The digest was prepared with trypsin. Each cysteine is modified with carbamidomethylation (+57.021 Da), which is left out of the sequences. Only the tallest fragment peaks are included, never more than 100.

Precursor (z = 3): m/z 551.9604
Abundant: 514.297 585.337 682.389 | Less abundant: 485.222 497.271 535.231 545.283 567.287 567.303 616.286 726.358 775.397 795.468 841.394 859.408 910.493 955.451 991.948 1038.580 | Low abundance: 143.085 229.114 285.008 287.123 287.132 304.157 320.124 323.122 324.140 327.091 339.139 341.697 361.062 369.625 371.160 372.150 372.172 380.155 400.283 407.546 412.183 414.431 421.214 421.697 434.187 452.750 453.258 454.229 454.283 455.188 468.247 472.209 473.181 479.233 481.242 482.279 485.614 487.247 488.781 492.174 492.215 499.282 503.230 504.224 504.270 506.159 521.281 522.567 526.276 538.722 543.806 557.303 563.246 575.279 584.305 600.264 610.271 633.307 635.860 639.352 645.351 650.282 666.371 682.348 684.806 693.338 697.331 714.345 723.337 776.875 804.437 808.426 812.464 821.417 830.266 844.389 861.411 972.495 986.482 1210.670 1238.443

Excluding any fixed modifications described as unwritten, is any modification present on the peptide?
No.

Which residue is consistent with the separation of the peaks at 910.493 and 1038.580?
A residue mass of 128.095, that of lysine (K), matches the observed gap of 128.087.

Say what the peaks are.
m/z 287.132: y2-17
m/z 304.157: y2
m/z 341.697: y6(2+)
m/z 421.697: b7-17(2+)
m/z 485.222: b4-17
m/z 497.271: y4-17
m/z 514.297: y4
m/z 526.276: b9-18(2+)
m/z 585.337: y5
m/z 616.286: b5
m/z 682.389: y6
m/z 726.358: b6-18
m/z 795.468: y7
m/z 841.394: b7-18
m/z 859.408: b7
m/z 910.493: y8
m/z 955.451: b8-17
m/z 972.495: b8
m/z 1038.580: y9

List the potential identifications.
CKVNNKDLPAPIER
Chance of being right: 0.99
Also possible: n/a

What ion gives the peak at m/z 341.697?
m/z 341.697 is identified as y6(2+), representing the last 6 residues (PAPIER), charge 2+.

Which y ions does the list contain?
y2, y4, y5, y6, y7, y8 and y9.